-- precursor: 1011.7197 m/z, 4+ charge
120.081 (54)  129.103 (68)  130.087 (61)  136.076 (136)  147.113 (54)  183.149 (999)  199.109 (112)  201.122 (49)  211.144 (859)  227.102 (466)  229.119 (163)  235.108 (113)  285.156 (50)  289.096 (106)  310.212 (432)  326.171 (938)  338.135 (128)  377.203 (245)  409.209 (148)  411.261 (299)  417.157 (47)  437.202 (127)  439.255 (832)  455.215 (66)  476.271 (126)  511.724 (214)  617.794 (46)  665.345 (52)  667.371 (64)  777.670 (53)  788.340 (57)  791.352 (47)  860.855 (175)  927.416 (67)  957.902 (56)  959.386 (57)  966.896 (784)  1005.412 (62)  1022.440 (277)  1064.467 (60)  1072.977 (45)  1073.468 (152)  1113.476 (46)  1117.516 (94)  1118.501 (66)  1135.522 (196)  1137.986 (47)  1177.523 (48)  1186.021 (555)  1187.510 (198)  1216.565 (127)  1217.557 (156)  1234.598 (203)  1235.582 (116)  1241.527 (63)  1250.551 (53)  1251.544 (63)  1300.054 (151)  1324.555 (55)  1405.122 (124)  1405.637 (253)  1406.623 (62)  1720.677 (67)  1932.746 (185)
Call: YASIC(cam)QQNGLVPIVEPEVIPDGDHDLEHC(triox)QYVTEK - 0.30
Neutral mass: 4042.850 Da
Peak assignments:
y1	147.113
y3	377.203
y4	476.271
y18++	1073.468
y19++	1137.986
y20+++	791.352
y24++	1405.637
b2	235.108
b9	1022.440
b10	1135.522
b11	1234.598
y1-H2O	129.103
y1-NH3	130.087
y18-H2O++	1064.467
y20-H2O++	1177.523
b9-NH3	1005.412
b10-H2O	1117.516
b10-NH3	1118.501
b11-H2O	1216.565
b11-NH3	1217.557
internal NGL	285.156
internal LVP	310.212
internal VEP	326.171
internal C(cam)QQ	417.157
internal PIVE	439.255
internal VEPE	455.215
imm. Y	136.076

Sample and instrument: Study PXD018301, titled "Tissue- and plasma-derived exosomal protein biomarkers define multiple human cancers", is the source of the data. The study's record names Homo sapiens and Mus musculus. Conditions of this sample: material: exosomes from cell culture supernatant; extract: sequential ultracentrifugation, tryptic digest. Proteolysis was carried out with trypsin. Tandem mass spectra were obtained by HCD.